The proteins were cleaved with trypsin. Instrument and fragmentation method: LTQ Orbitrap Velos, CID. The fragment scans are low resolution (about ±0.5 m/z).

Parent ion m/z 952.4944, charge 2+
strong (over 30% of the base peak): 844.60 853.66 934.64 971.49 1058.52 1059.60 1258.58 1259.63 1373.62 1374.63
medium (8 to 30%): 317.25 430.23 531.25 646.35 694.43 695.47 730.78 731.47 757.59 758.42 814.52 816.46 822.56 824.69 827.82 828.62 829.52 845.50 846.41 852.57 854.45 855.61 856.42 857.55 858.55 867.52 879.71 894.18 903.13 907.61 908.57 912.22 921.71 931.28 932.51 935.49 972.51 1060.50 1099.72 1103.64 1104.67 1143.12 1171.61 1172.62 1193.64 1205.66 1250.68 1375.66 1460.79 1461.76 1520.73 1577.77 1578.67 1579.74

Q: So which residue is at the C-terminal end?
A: K = lysine.

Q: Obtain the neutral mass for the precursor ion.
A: A neutral mass of 1902.974 Da follows from (m/z − 1.00728) × 2.

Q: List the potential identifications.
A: VVGAGFDSLSNYYTLGLK
Probability: 0.99

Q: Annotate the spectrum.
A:
317.25  y(3)
430.23  y(4)
694.43  y(6)
857.55  y(7)
971.49  y(8)
1058.52  y(9)
1171.61  y(10)
1258.58  y(11)
1520.73  y(13)
1577.77  y(14)
853.66  y(16)^2
903.13  y(17)^2
646.35  b(7)
846.41  b(9)
844.60  y(16)-18^2
531.25  b(6) or y(5)
1373.62  y(12) or b(13)
695.47  y(6) iso1
858.55  y(7) iso1
972.51  y(8) iso1
1059.60  y(9) iso1
1172.62  y(10) iso1
1259.63  y(11) iso1
1578.67  y(14) iso1

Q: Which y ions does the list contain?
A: y3, y4, y6, y7, y8, y9, y10, y11, y13, y14, y16 and y17.